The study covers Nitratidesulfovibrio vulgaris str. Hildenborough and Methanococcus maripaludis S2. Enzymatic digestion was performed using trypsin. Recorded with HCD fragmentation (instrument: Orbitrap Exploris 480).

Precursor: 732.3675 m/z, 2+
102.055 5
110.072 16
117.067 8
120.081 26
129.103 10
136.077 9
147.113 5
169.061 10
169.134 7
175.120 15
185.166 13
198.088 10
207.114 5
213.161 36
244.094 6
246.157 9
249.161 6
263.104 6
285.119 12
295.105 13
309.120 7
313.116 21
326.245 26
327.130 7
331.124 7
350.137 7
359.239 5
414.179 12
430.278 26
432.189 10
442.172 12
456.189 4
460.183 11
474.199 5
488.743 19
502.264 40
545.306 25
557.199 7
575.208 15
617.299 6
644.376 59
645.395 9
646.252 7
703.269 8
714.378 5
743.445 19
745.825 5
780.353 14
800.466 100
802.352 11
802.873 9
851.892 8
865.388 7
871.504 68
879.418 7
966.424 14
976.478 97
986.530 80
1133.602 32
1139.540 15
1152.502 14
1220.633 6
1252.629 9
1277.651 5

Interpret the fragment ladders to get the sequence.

Precursor m/z = 732.3675, charge = 2+, neutral mass = 1462.720 Da.

Starting from water plus a proton (19.018), the y series reads from the C-terminus:
y1 175.120: +156.102 = R
y2 246.157: +71.037 = A
y3 359.239: +113.082 = L/I
y4 430.278: +71.039 = A
y5 545.306: +115.028 = D
y6 644.376: +99.070 = V
y7 743.445: +99.069 = V
y8 800.466: +57.021 = G
y9 871.504: +71.038 = A
y10 986.530: +115.026 = D
y11 1133.602: +147.072 = F
y12 1220.633: +87.031 = S
y13 1277.651: +57.018 = G
From: last y ion; to: whole peptide (MH+); difference: 186.08 = a gap consistent with W, or A + D, or E + G

The b series is read from the N-terminus and starts from a proton (1.007):
b? 244.094: +243.087 = a gap consistent with D + Q, or E + N, or G + W
b? 331.124: +87.030 = S

So far the sequence reads <gap 186.08>GSFDAGVVDALAR, with masses in place of the unread parts. I and L are not distinguished.

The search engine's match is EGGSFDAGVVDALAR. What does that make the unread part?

186.08 Da is EG, whose residues add up to 186.064.
Whole peptide: calculated 1462.705 Da, measured 1462.720.

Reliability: 0.99
Annotation:
- 800.47: y8
- 986.53: y10
- 871.50: y9
- 644.38: y6
- 1133.60: y11
- 120.08: immonium F
- 430.28: y4
- 545.31: y5
- 313.12: b4-H2O
- 743.45: y7
- 175.12: y1
- 575.21: b6-H2O
- 460.18: b5-H2O
- 169.06: b2-H2O
- 246.16: y2
- 703.27: b8-H2O
- 331.12: b4
- 646.25: b7-H2O
- 350.14: SFD internal
- 1220.63: y12
- 244.09: b3
- 263.10: FD internal
- 359.24: y3
- 102.06: a1
- 1277.65: y13
Likely also present: VLLYPVYDPETR (2+, m/z 732.89): b2 213.16, b3 326.25, y4 502.26, y6 780.35, y7 879.42, y8 976.48, y9 1139.54, y10 1252.63